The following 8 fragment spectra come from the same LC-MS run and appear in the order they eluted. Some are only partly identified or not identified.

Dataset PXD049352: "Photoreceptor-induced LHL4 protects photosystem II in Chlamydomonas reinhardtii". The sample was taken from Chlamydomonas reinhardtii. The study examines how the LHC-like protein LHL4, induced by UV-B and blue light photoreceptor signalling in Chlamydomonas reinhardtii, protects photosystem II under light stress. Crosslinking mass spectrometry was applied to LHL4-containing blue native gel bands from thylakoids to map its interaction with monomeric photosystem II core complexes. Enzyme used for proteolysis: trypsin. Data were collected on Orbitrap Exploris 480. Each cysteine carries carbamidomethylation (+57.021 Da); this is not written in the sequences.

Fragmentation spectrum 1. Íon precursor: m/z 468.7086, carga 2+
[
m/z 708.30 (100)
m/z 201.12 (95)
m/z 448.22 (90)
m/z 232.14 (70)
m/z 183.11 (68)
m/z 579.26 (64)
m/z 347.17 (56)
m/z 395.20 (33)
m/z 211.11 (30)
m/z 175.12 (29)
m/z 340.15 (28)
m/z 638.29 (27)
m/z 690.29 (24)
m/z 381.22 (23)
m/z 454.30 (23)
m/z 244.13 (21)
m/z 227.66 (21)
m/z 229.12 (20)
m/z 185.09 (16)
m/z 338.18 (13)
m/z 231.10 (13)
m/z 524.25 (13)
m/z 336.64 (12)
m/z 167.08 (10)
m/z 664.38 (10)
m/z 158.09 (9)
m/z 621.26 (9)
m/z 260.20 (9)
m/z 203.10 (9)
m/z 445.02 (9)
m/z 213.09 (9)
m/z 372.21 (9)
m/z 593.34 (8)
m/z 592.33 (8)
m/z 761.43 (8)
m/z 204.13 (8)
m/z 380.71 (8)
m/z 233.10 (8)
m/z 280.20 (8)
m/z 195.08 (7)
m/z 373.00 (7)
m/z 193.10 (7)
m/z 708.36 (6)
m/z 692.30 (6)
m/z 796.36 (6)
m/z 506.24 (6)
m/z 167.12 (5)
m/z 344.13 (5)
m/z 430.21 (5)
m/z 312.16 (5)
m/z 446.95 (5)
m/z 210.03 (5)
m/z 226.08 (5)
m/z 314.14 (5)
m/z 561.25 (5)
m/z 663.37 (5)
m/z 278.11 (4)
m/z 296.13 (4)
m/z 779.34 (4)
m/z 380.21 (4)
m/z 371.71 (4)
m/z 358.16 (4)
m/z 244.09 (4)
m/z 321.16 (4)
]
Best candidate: EVEMTN[Deamidated]GR (99%)
Modifications: deamidation on N6 | Matched intensity: 55% | Species: Chlamydomonas reinhardtii | Observed mass: 935.403 Da
Annotated peaks:
158.09 y1-NH3
175.12 y1
201.12 a2
211.11 b2-H2O
229.12 b2
232.14 y2
233.10 internal MT
340.15 b3-H2O
347.17 y3
358.16 b3
430.21 y4-H2O
448.22 y4
561.25 y5-H2O
579.26 y5
690.29 y6-H2O
708.30 y6

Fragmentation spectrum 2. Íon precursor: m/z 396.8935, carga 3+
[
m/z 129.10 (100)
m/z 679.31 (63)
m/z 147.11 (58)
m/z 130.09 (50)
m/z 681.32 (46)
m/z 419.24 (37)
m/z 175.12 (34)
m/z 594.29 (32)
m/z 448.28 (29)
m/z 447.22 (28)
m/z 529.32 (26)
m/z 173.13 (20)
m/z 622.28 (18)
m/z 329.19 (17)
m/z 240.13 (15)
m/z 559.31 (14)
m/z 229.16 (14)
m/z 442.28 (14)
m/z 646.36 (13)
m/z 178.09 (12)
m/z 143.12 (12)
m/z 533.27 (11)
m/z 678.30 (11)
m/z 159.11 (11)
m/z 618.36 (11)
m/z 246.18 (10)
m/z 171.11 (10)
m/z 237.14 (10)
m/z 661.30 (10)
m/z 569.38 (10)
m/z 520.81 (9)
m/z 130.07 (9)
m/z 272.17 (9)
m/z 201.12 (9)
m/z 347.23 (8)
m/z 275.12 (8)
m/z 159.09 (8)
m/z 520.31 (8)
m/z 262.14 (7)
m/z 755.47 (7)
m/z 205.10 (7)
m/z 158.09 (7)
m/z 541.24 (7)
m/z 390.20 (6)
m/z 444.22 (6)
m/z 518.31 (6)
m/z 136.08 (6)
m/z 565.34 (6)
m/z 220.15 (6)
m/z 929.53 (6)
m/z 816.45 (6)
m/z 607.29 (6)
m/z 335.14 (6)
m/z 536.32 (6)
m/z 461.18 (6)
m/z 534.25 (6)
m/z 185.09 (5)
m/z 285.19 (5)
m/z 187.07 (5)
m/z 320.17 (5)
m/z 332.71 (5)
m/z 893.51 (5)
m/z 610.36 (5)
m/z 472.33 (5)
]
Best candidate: MKEKLE[Dehydrated]TTVK (65%); else MKE[Dehydrated]KLETTVK (20%)
The peaks do not settle the modification site.
Species: Chlamydomonas reinhardtii | Observed mass: 1187.659 Da
Annotated peaks for the leading candidate:
129.10 y1-H2O
130.09 y1-NH3
147.11 y1
229.16 y2-NH3
246.18 y2
347.23 y3
448.28 y4
520.31 y9-H2O++
520.81 y9-H2O++ 13C
529.32 y9++
559.31 y5
929.53 y8

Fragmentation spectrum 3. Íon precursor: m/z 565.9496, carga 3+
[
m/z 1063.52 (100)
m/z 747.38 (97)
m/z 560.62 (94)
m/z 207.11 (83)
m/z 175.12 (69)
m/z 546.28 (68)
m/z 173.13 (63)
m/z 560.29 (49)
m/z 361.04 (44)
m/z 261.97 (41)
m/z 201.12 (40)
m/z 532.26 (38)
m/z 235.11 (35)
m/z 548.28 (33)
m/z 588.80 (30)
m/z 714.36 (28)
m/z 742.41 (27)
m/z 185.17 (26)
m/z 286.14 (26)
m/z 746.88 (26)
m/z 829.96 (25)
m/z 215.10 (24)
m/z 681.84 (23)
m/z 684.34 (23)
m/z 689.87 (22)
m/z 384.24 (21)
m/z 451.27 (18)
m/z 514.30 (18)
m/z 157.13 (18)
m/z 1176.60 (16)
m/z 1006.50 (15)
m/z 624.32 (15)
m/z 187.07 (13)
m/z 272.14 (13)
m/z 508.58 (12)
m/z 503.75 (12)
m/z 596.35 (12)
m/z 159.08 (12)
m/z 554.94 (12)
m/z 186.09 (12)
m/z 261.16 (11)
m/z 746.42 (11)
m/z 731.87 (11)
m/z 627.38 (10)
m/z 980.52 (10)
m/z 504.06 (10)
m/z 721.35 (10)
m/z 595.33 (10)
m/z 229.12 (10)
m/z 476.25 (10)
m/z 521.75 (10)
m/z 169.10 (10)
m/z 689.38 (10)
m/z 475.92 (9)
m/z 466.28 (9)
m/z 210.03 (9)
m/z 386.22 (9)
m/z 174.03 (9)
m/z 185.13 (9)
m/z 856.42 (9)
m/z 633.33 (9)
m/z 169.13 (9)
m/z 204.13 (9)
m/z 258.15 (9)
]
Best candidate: AYVDALGE[Dehydrated]DADKYKR (40%); else AYVDALGED[Dehydrated]ADKYKR (25%); else AYVDALGEDAD[Dehydrated]KYKR (25%)
The peaks do not settle the modification site.
Species: Chlamydomonas reinhardtii | Observed mass: 1694.827 Da
Annotated peaks for the leading candidate:
175.12 y1
207.11 a2
235.11 b2
286.14 internal VDA
466.28 y3
503.75 y8++
532.26 y9++
588.80 y10++
624.32 y11++
633.33 b6
681.84 y12++
1006.50 y8
1063.52 y9
1176.60 y10

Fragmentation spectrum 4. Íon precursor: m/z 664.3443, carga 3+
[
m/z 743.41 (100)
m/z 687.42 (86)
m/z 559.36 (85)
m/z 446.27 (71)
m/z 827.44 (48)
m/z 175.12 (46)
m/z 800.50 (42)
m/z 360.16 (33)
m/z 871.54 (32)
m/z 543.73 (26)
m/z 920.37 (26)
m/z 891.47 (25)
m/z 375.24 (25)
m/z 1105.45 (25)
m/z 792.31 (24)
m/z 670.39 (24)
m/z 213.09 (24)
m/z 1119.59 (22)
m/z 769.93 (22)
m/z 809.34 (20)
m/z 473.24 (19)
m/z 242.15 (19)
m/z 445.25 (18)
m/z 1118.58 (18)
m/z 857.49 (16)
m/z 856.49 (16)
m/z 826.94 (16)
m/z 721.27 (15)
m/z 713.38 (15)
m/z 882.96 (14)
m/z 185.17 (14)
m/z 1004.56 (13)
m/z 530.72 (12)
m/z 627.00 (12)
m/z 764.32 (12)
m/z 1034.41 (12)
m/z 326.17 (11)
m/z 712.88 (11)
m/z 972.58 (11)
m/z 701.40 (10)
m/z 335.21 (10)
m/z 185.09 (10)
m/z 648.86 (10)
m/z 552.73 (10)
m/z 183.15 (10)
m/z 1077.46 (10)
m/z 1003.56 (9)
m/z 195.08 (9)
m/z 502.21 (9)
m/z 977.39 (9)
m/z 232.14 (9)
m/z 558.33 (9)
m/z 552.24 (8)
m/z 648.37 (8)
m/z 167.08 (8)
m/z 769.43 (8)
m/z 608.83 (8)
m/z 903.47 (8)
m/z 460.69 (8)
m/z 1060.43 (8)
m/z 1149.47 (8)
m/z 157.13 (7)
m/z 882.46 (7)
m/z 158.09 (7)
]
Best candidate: NPQDIEAQTTALQIASLR plus a sodium ion in place of a proton (+21.982 Da), site not determined (90%)
Observed mass: 1990.011 Da
Annotated peaks:
158.09 y1-NH3
175.12 y1
195.08 b2-NH3
335.21 y6-H2O++
375.24 y3
446.27 y4
559.36 y5
670.39 y6-NH3
687.42 y6
701.40 y13++
800.50 y7
871.54 y8
972.58 y9

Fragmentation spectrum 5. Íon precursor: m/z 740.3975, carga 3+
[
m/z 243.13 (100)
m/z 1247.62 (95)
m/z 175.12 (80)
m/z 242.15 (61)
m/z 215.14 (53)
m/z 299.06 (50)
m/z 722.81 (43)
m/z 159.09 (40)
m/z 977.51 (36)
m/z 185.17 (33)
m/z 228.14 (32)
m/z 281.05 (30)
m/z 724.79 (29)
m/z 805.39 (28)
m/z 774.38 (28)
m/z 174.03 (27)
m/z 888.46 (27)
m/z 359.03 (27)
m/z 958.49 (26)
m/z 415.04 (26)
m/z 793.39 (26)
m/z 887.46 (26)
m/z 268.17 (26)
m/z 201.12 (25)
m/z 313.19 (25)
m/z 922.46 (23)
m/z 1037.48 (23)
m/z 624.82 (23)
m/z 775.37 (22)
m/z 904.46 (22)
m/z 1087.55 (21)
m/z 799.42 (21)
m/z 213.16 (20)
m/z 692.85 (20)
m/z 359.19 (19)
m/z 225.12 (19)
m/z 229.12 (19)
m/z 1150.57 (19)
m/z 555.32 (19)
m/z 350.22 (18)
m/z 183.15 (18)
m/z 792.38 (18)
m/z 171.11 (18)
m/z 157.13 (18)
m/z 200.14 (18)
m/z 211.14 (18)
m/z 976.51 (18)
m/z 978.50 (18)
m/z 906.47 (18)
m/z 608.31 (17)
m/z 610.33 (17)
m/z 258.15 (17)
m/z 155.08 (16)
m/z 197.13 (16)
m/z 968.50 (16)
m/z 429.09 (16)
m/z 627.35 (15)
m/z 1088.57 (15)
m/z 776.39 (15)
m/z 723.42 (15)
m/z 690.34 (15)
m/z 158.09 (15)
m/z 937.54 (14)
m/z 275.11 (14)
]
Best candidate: AKLQAE[Dehydrated]VLHPLDQWQAAYR (35%)
Observed mass: 2218.171 Da
Annotated peaks:
158.09 y1-NH3
159.09 immonium W
175.12 y1
200.14 b2
313.19 internal LQA
350.22 internal VLH
608.31 y5
692.85 y11++
922.46 y7
1037.48 y8
1150.57 y9
1247.62 y10

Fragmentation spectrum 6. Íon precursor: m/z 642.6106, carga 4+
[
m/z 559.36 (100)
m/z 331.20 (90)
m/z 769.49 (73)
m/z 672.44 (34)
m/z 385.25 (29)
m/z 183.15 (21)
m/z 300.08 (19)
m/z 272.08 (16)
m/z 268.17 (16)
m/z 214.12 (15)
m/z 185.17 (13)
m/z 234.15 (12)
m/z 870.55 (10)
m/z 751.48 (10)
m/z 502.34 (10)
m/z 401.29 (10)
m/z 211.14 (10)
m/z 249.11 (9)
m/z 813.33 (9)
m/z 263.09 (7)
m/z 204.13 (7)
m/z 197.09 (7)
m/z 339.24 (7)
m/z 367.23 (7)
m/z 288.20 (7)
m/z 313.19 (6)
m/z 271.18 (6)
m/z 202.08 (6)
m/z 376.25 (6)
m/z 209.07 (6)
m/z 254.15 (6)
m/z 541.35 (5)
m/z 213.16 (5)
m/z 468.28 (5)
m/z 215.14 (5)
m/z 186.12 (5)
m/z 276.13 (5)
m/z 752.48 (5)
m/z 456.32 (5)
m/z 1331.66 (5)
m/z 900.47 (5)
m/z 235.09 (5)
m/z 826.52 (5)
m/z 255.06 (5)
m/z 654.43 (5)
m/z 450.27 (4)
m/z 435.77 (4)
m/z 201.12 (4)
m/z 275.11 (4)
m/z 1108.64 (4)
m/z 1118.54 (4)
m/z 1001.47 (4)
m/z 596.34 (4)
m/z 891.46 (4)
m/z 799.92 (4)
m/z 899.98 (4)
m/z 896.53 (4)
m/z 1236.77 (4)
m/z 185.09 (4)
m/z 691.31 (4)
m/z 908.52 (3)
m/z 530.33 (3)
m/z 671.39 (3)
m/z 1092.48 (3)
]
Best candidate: AKPSKVNSDFQEPGLVTPLGTLLR (90%)
Modifications: none | Matched intensity: 64% | Species: Chlamydomonas reinhardtii | Observed mass: 2566.413 Da
Annotated peaks:
183.15 internal PL-CO
185.09 internal PS
185.17 internal LV-CO
186.12 internal VN-CO
201.12 internal VT
202.08 internal NS
211.14 internal PL
213.16 internal LV
214.12 internal VN
215.14 internal TL
268.17 internal PGL
271.18 y2-NH3
276.13 internal FQ
288.20 y2
313.19 internal KPS
367.23 internal PGLV
376.25 y7-H2O++
385.25 y7++
401.29 y3
435.77 y8++
468.28 internal PGLVT
502.34 y4
541.35 y5-H2O
559.36 y5
654.43 y6-H2O
672.44 y6
751.48 y7-H2O
769.49 y7
799.92 b15++
870.55 y8
891.46 b17-NH3++
899.98 b17++
900.47 b17++ 13C
1236.77 y12
1331.66 b12

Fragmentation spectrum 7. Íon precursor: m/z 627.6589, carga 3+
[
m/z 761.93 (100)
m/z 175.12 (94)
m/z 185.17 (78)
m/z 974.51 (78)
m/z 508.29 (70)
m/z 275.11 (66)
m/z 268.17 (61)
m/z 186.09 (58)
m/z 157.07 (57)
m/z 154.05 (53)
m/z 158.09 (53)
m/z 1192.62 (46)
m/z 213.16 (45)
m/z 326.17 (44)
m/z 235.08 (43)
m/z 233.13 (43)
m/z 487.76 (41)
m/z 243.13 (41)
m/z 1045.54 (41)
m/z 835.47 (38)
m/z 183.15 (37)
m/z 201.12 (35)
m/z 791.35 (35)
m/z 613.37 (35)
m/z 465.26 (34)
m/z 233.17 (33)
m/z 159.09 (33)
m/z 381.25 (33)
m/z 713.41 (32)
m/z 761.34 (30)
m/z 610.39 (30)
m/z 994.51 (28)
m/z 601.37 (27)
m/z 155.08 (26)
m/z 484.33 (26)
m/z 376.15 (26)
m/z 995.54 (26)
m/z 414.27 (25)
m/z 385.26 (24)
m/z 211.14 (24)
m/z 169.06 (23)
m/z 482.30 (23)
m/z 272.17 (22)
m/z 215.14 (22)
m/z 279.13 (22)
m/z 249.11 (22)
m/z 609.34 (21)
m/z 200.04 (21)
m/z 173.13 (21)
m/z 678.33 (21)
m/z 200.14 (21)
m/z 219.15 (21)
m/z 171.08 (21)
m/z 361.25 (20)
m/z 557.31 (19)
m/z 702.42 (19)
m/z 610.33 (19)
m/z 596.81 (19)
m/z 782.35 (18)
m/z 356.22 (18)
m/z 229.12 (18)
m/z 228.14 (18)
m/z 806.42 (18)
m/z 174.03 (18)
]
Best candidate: SM[Oxidation]LELVFAPAKDW[Dioxidation]IGR (35%)
Observed mass: 1879.955 Da
Annotated peaks:
158.09 y1-NH3
159.09 immonium W
171.08 b2-CH4SO
175.12 y1
235.08 b2
356.22 internal LEL
487.76 y8++
596.81 y10++
678.33 y5
806.42 y6
974.51 y8
1045.54 y9
1192.62 y10

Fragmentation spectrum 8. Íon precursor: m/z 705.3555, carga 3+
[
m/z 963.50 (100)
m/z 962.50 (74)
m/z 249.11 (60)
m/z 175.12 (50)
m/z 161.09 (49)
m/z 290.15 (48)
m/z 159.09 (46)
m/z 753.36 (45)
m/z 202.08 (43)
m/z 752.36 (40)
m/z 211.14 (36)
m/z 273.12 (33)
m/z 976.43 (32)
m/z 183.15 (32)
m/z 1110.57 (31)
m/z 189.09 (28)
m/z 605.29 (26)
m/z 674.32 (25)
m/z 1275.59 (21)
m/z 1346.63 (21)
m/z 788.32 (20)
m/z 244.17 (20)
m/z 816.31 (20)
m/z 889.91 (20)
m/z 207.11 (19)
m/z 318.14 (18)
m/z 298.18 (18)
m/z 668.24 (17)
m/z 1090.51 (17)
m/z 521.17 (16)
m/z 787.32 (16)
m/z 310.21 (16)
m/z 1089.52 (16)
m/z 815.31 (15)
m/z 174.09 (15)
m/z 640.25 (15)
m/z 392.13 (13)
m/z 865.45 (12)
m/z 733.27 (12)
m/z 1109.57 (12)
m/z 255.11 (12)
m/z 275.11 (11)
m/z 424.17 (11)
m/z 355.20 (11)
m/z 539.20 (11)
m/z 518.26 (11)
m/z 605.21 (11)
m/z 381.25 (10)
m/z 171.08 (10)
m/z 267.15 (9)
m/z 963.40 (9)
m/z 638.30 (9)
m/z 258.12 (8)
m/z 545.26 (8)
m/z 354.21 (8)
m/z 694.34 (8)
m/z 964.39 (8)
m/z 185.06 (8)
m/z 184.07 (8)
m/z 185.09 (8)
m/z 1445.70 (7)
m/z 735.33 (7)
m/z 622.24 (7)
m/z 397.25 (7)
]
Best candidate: NSAVSPLVAWIYYQPKYD (65%)
Observed mass: 2113.045 Da
Annotated peaks:
159.09 immonium W
174.09 a2
184.07 b2-H2O
185.06 b2-NH3
202.08 b2
255.11 b3-H2O
273.12 b3
298.18 internal SPL
310.21 internal PLV
354.21 internal QPK
397.25 internal VSPL
545.26 y8++
638.30 y9++
976.43 y7
1089.52 y8
1090.51 y8 13C
1275.59 y9
1346.63 y10
1445.70 y11